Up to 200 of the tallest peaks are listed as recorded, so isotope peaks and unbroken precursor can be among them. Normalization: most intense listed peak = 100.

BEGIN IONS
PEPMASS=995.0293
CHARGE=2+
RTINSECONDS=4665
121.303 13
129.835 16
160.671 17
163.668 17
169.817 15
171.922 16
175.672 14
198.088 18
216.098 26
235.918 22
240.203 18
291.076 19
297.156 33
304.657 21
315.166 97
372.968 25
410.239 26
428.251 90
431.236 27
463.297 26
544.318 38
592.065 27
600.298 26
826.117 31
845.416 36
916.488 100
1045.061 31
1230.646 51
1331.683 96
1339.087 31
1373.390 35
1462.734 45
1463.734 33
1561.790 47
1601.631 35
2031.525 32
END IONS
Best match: NTVIVMTSNLGSDIIQQR (firm)
Mods: none | Formula: C83H145N25O29S | Mass error: +4.0 ppm | Taxon: Candidatus Thiodictyon | Measured neutral mass: 1988.044 Da | Order not fixed by the main ion series: N1-T2, S8-L10, G11-I14, Q16-R18
Peaks accounted for:
916.488,y8
315.166,b3
1331.683,y12
428.251,b4
1230.646,y11
1561.790,y14
1462.734,y13
544.318,y4
1463.734,y13 isotope
297.156,b3-H2O
431.236,y3
410.239,b4-H2O
216.098,b2
198.088,b2-H2O

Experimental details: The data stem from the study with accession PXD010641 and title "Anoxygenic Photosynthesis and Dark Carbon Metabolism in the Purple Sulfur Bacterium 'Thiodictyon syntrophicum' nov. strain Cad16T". Sample origin: Candidatus Thiodictyon syntrophicum str. Cad16. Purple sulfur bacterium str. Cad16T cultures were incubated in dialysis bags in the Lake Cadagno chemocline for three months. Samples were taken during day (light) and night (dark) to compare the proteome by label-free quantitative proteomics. The sample: strain: Cad16T; genome: GCA_002813775.1; material: cells from in situ dialysis bag culture; medium: autotrophic Pfennig's medium II; setting: Lake Cadagno chemocline, in situ. Proteolytic enzyme: trypsin. The instrument in this experiment was Q Exactive; ions were fragmented by HCD.